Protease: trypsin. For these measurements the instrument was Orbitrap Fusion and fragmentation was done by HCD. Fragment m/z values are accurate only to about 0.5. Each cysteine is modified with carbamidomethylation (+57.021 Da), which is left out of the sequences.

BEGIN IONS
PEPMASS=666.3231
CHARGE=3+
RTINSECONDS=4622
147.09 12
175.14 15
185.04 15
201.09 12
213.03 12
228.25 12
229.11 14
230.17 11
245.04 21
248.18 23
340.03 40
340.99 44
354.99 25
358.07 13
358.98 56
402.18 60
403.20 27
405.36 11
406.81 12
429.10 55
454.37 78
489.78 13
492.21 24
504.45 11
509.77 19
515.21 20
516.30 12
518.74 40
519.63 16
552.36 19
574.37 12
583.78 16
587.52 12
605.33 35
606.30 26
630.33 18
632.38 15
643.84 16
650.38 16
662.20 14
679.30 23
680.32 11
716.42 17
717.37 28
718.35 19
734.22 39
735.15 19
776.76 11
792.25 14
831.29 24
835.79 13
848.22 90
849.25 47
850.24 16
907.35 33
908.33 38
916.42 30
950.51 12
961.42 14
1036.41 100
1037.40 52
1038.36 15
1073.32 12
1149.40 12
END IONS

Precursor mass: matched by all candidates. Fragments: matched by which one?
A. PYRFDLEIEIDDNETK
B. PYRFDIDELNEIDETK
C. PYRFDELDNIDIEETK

PYRFDIDELNEIDETK, listed as B. Ion types: b and y; matched: 8 for A, 18 for B and 11 for C.

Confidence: confident
Peak assignments: 147.09 [y1], 248.18 [y2], 492.21 [y4], 605.33 [y5], 734.22 [y6], 848.22 [y7], 961.42 [y8], 950.51 [y15++], 679.30 [b5], 340.03 [b5++], 792.25 [b6], 907.35 [b7], 454.37 [b7++], 1036.41 [b8], 518.74 [b8++], 1149.40 [b9], 632.38 [b10++], 509.77 [b8-H2O++], 717.37 [y12++ or y6-NH3], 680.32 [b5 isotope], 735.15 [y6 isotope], 849.25 [y7 isotope], 1037.40 [b8 isotope]